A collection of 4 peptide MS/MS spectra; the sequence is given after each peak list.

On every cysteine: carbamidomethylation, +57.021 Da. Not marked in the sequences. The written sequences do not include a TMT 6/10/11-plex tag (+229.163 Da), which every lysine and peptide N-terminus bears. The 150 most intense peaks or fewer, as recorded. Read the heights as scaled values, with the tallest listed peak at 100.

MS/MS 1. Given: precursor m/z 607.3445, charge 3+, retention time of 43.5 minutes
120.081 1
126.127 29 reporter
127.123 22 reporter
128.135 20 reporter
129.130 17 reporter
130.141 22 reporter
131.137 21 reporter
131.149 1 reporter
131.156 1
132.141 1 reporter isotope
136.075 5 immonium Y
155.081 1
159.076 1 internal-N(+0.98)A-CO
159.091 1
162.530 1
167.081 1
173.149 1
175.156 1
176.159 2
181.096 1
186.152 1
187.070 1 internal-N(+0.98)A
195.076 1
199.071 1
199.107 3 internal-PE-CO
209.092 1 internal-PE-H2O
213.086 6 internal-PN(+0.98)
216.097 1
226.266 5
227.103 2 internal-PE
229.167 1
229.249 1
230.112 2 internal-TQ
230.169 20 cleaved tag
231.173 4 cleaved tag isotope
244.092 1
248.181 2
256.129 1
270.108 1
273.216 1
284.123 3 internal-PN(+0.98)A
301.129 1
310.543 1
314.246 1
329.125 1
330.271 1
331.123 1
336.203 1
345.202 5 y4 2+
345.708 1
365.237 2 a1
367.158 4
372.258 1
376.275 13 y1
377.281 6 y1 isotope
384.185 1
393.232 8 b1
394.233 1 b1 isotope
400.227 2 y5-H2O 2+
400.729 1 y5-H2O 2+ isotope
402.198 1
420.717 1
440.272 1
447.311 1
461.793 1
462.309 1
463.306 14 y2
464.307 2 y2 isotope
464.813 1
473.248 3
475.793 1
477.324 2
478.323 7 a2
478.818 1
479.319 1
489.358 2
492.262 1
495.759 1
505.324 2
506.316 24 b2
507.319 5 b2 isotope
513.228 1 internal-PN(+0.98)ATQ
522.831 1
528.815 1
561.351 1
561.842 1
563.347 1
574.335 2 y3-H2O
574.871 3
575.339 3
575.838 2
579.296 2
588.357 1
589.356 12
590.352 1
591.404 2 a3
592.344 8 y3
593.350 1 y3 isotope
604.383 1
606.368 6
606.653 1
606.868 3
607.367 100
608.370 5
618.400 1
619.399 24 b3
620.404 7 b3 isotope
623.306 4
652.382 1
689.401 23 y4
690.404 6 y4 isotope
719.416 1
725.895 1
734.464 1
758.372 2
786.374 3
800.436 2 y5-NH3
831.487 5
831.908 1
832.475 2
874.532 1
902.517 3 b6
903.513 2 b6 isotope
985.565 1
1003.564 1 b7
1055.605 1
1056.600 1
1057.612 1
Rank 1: YLIPN(+0.98)ATQPESK
Estimated confidence: high, 98%

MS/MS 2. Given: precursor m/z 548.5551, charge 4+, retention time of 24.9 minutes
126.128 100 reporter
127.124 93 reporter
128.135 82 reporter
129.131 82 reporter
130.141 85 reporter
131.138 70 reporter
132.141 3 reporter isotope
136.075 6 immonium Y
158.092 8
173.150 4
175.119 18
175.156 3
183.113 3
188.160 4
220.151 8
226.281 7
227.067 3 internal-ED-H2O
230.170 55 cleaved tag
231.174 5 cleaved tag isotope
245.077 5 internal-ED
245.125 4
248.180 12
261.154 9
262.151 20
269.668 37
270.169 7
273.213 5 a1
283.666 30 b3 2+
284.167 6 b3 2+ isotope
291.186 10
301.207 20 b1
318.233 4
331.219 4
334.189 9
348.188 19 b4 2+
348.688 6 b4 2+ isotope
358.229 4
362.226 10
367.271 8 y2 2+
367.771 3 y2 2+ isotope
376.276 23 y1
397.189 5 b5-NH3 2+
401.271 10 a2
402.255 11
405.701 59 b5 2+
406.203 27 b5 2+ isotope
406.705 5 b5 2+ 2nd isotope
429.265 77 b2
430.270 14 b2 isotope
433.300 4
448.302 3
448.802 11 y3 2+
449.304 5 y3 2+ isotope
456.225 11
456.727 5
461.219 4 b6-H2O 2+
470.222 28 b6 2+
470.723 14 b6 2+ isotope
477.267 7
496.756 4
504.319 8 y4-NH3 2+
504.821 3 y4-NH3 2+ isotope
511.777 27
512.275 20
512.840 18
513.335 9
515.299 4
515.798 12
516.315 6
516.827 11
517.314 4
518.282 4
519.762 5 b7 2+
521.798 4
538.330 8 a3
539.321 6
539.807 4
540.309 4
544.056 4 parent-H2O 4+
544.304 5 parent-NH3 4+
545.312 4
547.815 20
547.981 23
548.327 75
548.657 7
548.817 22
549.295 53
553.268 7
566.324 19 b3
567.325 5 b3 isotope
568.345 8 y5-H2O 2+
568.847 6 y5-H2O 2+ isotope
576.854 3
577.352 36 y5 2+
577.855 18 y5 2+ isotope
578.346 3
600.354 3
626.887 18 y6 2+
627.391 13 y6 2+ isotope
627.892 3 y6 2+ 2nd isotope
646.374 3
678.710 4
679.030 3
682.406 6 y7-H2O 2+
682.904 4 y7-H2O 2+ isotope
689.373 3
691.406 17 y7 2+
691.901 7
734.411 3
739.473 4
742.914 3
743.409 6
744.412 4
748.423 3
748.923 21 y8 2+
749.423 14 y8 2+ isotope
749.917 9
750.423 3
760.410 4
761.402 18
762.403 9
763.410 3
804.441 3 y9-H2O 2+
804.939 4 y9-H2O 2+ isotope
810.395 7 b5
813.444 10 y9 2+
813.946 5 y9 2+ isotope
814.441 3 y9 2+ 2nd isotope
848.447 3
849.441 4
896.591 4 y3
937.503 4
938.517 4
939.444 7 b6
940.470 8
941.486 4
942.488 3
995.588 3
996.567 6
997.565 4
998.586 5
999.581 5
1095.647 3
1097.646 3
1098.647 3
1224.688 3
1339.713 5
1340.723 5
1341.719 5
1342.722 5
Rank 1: AQHEDQ(+0.98)VEQYKK
Estimated confidence: high, 99%

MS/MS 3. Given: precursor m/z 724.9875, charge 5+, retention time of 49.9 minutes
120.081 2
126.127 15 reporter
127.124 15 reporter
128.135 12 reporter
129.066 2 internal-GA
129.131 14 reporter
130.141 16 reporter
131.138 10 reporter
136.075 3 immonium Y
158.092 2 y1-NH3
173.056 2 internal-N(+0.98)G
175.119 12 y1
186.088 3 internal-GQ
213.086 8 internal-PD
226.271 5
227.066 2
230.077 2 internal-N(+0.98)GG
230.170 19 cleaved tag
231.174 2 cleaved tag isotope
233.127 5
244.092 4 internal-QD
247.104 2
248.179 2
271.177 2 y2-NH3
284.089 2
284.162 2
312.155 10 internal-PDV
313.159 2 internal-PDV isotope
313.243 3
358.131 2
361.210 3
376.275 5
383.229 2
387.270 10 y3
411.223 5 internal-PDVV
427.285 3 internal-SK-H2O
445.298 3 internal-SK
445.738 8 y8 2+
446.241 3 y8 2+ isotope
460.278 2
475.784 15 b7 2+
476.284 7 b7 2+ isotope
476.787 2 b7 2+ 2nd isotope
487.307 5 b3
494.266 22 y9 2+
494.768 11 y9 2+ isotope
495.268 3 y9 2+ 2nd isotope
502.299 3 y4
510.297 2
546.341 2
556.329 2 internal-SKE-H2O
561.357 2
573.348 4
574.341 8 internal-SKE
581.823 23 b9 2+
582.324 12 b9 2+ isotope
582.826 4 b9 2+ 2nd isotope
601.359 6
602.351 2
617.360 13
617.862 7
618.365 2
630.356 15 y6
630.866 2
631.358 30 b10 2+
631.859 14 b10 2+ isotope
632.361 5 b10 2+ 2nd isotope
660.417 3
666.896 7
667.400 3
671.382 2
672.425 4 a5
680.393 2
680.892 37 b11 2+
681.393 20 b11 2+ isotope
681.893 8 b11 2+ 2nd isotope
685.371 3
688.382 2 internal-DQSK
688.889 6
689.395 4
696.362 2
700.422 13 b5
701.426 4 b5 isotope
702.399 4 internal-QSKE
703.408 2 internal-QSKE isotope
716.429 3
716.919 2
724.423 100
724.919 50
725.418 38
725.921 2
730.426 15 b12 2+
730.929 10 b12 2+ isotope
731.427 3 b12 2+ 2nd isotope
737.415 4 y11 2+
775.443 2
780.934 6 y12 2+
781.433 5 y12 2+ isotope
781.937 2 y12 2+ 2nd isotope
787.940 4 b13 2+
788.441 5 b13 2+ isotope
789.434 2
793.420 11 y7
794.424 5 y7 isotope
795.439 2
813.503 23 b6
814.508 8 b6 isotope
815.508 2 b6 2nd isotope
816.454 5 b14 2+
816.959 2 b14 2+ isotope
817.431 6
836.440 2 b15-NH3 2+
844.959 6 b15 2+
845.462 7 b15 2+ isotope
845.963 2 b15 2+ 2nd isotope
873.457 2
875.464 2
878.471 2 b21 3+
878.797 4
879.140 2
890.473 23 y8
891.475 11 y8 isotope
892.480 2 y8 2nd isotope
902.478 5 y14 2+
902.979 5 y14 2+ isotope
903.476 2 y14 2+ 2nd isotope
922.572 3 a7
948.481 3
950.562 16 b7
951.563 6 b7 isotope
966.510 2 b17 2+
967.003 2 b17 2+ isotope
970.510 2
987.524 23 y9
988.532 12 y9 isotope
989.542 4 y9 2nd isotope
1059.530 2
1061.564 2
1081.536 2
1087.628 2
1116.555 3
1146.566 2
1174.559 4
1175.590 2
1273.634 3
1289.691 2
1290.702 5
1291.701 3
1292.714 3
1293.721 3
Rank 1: SLGNVIHPDVVVN(+0.98)GGQDQSKEPPYGADVLR at M+1
Estimated confidence: fairly high, 90%

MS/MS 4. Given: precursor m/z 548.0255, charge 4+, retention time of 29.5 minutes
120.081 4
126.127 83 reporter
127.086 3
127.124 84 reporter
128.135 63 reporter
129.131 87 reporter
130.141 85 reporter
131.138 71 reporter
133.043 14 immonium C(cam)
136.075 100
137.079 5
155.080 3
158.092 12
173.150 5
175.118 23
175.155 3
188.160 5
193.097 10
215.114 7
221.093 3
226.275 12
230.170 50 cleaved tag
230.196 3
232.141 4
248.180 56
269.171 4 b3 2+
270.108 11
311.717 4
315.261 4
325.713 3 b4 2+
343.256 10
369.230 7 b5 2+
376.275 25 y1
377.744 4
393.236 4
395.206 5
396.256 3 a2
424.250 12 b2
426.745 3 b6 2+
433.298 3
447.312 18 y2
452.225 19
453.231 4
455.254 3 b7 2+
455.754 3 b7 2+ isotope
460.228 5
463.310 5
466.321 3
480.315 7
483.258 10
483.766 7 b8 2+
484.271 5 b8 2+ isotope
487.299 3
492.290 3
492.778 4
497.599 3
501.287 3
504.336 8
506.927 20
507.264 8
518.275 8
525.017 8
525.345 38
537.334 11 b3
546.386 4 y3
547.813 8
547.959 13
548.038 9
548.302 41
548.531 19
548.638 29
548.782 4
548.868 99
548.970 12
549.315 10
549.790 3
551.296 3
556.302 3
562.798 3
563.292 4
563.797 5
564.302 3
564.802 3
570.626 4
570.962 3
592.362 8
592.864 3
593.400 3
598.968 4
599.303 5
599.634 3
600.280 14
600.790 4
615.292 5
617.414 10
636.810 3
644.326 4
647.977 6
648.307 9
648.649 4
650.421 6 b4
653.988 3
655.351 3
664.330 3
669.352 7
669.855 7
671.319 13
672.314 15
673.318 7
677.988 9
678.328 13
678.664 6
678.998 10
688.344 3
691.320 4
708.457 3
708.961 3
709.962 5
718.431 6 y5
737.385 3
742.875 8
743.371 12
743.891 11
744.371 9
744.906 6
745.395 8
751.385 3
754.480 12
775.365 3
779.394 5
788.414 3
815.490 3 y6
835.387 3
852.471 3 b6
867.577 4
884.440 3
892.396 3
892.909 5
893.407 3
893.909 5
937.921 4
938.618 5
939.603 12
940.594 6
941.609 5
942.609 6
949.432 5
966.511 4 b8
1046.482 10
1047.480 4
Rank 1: GHIISDGGCSCPGDVAK at M+1
Estimated confidence: fairly high, 90%

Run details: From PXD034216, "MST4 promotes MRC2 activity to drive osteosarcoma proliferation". Species of origin: Homo sapiens. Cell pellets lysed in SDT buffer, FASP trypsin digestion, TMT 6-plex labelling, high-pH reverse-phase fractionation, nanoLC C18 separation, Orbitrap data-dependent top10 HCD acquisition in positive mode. Sample details: strain: SaOS-2; material: osteosarcoma cells; tmt mix: MST4 overexpression and empty vector control, three replicates each. The digesting enzyme was trypsin. The instrument in this experiment was Orbitrap Fusion; ions were fragmented by HCD.